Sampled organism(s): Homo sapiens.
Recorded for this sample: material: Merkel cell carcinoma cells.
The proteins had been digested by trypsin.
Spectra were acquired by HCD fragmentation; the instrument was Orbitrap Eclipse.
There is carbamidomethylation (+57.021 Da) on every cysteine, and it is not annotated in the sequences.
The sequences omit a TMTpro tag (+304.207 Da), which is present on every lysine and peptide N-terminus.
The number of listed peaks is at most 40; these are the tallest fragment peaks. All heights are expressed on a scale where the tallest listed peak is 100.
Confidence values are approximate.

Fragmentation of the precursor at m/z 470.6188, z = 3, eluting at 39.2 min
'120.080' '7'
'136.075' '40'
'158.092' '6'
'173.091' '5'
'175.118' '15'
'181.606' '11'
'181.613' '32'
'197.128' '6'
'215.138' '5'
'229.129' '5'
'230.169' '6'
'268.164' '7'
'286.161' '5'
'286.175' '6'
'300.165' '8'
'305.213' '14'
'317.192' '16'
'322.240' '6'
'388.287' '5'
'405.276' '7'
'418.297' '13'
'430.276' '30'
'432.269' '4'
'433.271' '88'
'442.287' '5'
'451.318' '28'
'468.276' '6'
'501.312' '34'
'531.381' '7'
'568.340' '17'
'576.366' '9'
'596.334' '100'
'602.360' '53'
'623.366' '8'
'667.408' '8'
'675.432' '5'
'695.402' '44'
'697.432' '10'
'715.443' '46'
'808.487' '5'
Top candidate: QYVLTALAAR
How sure: confident
Modified residues: only the fixed ones | Elemental formula: C58[13C]7H109N15[15N]2O17 | Precursor mass error: -1.2 ppm | Intensity explained: 79% | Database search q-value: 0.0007 | Species: Homo sapiens
Fragment annotation:
136.075,imm. Y
158.092,y1-NH3+
173.091,int TA
175.118,y1+
197.128,int LT-H2O
215.138,int LT
229.129,y2-NH3+
268.164,int LTA-H2O
286.175,int LTA
300.165,y3-NH3+
305.213,intact tag
317.192,y3+
405.276,a1+
430.276,y4+
433.271,b1+
501.312,y5+
568.340,a2+
596.334,b2+
602.360,y6+
667.408,a3+
695.402,b3+
697.432,y7-H2O+
715.443,y7+
808.487,b4+